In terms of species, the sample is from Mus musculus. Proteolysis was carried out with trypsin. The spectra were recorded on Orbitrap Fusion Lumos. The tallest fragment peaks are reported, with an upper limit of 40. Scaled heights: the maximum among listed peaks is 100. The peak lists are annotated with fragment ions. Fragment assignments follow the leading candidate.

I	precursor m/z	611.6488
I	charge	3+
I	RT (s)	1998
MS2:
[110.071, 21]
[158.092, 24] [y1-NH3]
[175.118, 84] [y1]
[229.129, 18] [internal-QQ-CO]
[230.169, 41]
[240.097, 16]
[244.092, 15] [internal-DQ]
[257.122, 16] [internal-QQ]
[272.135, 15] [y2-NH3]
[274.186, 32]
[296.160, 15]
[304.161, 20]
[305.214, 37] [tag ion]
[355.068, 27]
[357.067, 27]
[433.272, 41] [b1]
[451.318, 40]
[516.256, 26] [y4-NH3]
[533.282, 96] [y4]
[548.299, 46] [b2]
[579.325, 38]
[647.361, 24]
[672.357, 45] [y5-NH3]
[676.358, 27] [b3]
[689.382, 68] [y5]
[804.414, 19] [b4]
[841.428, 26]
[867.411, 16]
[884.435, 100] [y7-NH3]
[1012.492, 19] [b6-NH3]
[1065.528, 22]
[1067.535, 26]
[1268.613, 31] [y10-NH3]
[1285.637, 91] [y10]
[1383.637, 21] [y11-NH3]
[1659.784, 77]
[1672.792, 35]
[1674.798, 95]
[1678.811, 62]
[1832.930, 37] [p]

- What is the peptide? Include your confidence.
  (tmtpro)-QDQQQPDRPFNR (0.99)

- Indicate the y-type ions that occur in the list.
  y1, y4, y5 and y10.

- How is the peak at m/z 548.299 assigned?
  m/z 548.299 is identified as b2, representing the first 2 residues (QD), charge 1+.